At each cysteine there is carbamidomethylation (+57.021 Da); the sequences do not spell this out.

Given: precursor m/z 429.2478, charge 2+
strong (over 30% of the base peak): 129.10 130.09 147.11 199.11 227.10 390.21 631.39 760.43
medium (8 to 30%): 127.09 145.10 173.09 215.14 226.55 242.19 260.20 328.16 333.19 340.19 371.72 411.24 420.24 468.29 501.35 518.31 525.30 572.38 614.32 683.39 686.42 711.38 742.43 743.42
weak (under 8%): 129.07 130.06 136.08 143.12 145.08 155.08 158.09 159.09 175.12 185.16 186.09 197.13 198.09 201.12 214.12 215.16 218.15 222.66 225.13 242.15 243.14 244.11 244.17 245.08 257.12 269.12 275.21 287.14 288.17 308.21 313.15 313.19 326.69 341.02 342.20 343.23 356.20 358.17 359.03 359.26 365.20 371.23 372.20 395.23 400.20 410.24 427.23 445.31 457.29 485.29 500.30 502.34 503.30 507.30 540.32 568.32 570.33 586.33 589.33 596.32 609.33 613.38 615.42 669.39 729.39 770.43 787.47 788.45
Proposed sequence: PELKGWK
Probability correct: 99%
Matched intensity: 63%; Protein match: 2-oxoacid:acceptor oxidoreductase, delta subunit, pyruvate/2-ketoisovalerate family (Ferpe_1202, H9UCP7); Residues: 2-8; Protein's organism: Fervidobacterium pennivorans; Order not shown by the fragments: none
Fragment matches: 147.11 [y1] | 333.19 [y2] | 390.21 [y3] | 518.31 [y4] | 631.39 [y5] | 760.43 [y6] | 227.10 [b2] | 340.19 [b3] | 468.29 [b4] | 525.30 [b5] | 711.38 [b6] | 356.20 [b6 2+] | 129.10 [y1-H2O] | 130.09 [y1-NH3] | 500.30 [y4-H2O] | 742.43 [y6-H2O] | 371.72 [y6-H2O 2+] | 372.20 [y6-NH3 2+] | 199.11 [a2] | 683.39 [a6] | 420.24 [prec-H2O 2+] | 215.14 [EL-CO internal] | 225.13 [EL-H2O internal] | 242.19 [LK internal] | 243.14 [EL internal] | 244.11 [GW internal] | 371.23 [ELK internal] | 485.29 [LKGW internal] | 159.09 [imm. W]

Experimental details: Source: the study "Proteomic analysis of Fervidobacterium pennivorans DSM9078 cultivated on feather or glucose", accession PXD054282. The sample was taken from Fervidobacterium pennivorans DSM 9078. Sample conditions: strain: DSM 9078; genome: CP003260. Protein digestion was performed with trypsin. For these measurements the instrument was Orbitrap Exploris 480.